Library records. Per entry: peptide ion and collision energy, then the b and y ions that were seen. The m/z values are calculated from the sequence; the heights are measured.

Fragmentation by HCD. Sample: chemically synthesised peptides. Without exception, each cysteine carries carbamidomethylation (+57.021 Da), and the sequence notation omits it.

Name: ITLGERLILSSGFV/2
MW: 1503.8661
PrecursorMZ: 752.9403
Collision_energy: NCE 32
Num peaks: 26
118.086 7 y1
215.139 23 b2
265.155 44 y2
322.176 6 y3
385.245 4 b4
392.240 2 b7++
409.208 4 y4
448.782 7 b8++
496.240 8 y5
505.324 4 b9++
548.840 2 b10++
609.324 6 y6
620.867 2 b12++
670.388 7 b6
783.472 15 b7
896.556 51 b8
991.594 2 y9
1009.640 56 b9
1096.672 23 b10
1120.636 2 y10
1177.658 18 y11
1183.704 19 b11
1240.726 100 b12
1290.742 15 y12
1387.794 11 b13
1391.789 5 y13

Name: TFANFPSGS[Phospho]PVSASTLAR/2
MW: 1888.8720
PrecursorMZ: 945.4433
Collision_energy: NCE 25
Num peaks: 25
175.119 6 y1
246.156 5 y2
249.123 10 b2
320.160 8 b3
359.240 3 y3
434.203 20 b4
460.288 4 y4
547.320 11 y5
563.269 16 y11++
581.272 54 b5
618.357 9 y6
655.311 39 y13++
678.325 3 b6
705.389 20 y7
728.845 25 y14++
765.357 2 b7
785.867 8 y15++
821.385 18 y16++
822.378 6 b8
901.510 31 y9
1068.509 4 y10
1125.530 8 y11
1185.498 3 b11
1309.615 100 y13
1456.683 6 y14

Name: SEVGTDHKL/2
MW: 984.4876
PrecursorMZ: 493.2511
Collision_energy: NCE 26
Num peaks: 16
217.082 100 b2
260.197 8 y2
316.150 14 b3
335.680 3 y6++
373.172 4 b4
385.214 54 y7++
397.256 14 y3
427.704 3 b8++
449.735 7 y8++
512.283 5 y4
589.246 2 b6
613.330 9 y5
670.352 81 y6
726.305 4 b7
769.420 74 y7
854.400 2 b8

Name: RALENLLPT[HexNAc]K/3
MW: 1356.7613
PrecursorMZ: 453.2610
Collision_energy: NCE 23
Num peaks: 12
147.113 12 y1
274.650 1 y3++
292.661 3 b5++
341.230 1 b3
349.203 12 b6++
405.745 5 b7++
470.272 9 b4
548.293 54 y3
584.315 62 b5
661.377 7 y4
697.399 100 b6
810.483 93 b7

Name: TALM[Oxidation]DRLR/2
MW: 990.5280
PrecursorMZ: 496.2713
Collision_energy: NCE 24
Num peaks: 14
173.092 31 b2
175.119 50 y1
286.176 17 b3
288.203 9 y2
353.687 5 y5++
410.229 14 y6++
433.212 6 b4
444.304 100 y3
445.747 11 y7++
548.238 52 b5
559.331 5 y4
704.340 8 b6
706.366 4 y5
817.424 25 b7

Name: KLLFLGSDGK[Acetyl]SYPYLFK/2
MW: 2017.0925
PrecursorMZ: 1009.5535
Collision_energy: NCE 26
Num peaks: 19
147.113 10 y1
294.181 39 y2
355.270 12 b3
407.265 9 y3
502.339 38 b4
615.423 49 b5
667.381 97 y5
830.445 15 y6
874.503 38 b8
917.477 26 y7
1101.630 32 b10
1144.604 40 y9
1259.631 27 y10
1346.663 28 y11
1351.726 57 b12
1403.684 100 y12
1516.768 43 y13
1663.837 38 y14
1724.926 15 b15

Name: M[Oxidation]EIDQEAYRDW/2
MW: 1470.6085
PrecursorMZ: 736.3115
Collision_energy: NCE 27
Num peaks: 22
205.097 3 y1
277.085 54 b2
320.124 6 y2
390.169 51 b3
476.225 23 y3
484.217 1 y7++
505.196 13 b4
576.753 4 b9++
598.273 1 y9++
633.255 4 b5
634.267 9 b10++
639.289 28 y4
710.326 43 y5
762.297 6 b6
833.335 4 b7
839.368 37 y6
967.427 36 y7
1082.454 100 y8
1152.499 4 b9
1195.538 55 y9
1267.526 2 b10
1324.580 8 y10

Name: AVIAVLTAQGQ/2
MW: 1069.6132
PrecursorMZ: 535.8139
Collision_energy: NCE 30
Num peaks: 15
147.076 66 y1
171.113 44 b2
204.098 60 y2
284.197 73 b3
332.156 34 y3
355.234 100 b4
403.194 26 y4
454.302 54 b5
504.241 33 y5
567.386 18 b6
617.325 32 y6
668.434 5 b7
716.394 7 y7
787.431 7 y8
900.515 7 y9